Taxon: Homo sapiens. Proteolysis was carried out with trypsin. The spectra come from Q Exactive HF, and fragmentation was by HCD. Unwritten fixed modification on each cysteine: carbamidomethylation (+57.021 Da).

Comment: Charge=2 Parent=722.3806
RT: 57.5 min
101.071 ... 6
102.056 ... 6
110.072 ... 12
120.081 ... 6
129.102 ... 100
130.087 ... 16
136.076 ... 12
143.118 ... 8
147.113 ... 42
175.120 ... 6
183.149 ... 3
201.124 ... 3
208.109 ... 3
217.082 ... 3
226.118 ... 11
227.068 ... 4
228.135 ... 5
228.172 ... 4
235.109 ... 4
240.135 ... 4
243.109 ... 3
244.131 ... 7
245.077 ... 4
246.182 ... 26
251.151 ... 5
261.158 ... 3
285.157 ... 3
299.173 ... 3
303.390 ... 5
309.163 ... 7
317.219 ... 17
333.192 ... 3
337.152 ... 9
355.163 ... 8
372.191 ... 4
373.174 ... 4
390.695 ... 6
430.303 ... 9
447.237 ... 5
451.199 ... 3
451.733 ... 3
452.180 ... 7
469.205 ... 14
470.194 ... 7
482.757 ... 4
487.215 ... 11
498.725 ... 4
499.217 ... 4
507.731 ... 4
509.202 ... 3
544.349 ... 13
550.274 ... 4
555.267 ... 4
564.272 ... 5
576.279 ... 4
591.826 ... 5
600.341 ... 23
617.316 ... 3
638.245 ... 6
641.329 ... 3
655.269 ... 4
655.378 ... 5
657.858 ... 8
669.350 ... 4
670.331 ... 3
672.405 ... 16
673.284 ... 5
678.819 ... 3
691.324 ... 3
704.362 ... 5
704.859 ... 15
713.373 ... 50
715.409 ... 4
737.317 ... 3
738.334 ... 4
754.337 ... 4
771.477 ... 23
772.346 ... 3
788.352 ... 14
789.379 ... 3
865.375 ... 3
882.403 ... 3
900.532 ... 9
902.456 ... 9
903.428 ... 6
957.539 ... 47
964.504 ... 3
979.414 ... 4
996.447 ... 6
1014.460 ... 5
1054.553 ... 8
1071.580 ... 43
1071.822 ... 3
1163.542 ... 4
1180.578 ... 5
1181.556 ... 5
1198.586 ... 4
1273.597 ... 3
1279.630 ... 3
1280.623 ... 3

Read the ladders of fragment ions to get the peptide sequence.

The precursor is at m/z 722.3806, its charge is 2+, and its neutral mass is 1442.747 Da.

y series read C-terminus first; origin at water plus a proton (19.018):
y1 147.113: +128.095 = K
y2 246.182: +99.069 = V
y3 317.219: +71.037 = A
y4 430.303: +113.084 = L/I
y5 544.349: +114.046 = N
y6 672.405: +128.056 = Q
y7 771.477: +99.072 = V
y(n) 957.539: +186.062 = a gap that could be W, or A + D, or E + G
y(n) 1071.580: +114.041 = N
Between the last y ion and the whole peptide (MH+): 372.17 = perhaps W + W

From a start of one proton (1.007), the b ions read from the N-terminal end:
b2 245.077: +244.070 = a gap that could be D + E, or M(+15.99) + P
b3 373.174: +128.097 = K
b4 487.215: +114.041 = N
b(n) 673.284: +186.069 = a gap that could be W, or A + D, or E + G
b(n) 772.346: +99.062 = V
b(n) 1014.460: +242.114 = a gap that could be E + L/I, or N + Q
b(n) 1198.586: +184.126 = a gap that could be A + L/I
The last b ion falls 227.16 short of MH+ minus water, which corresponds to a gap that could be A + R, or K + V

That gives (244.070 Da)KN(186.069 Da)VQNLAVK; these steps do not settle the rest. Mass does not tell L from I, so L stands for either.

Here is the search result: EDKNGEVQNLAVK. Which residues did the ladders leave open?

ED weighs 244.070, for the gap of 244.070.
GE weighs 186.064, for the gap of 186.069.
Peptide mass: 1442.737 Da (calculated).

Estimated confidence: firm, 99%
Labelled peaks: 101.071: Imm-Q | 102.056: a1 | 129.102: y1-18 | 130.087: y1-17 | 147.113: y1 | 217.082: a2 | 227.068: b2-18 | 228.135: internal VQ | 228.172: y2-18 | 243.109: internal QN | 244.131: internal DK | 245.077: b2 | 246.182: y2 | 299.173: internal NLA | 317.219: y3 | 355.163: b3-18 | 373.174: b3 | 430.303: y4 | 469.205: b4-18 | 470.194: b4-17 | 487.215: b4 | 498.725: b9-18^2 | 499.217: b9-17^2 | 507.731: b9^2 | 544.349: y5 | 555.267: b10-18^2 | 564.272: b10^2 | 591.826: y11-17^2 | 600.341: y11^2 | 655.269: b6-18 | 655.378: y6-17 | 657.858: y12^2 | 672.405: y6 | 673.284: b6 | 713.373: parent-18^2 | 754.337: b7-18 | 771.477: y7 | 772.346: b7 | 882.403: b8-18 | 957.539: y9 | 996.447: b9-18 | 1014.460: b9 | 1054.553: y10-17 | 1071.580: y10 | 1180.578: b11-18 | 1181.556: b11-17 | 1198.586: b11 | 1279.630: b12-18 | 1280.623: b12-17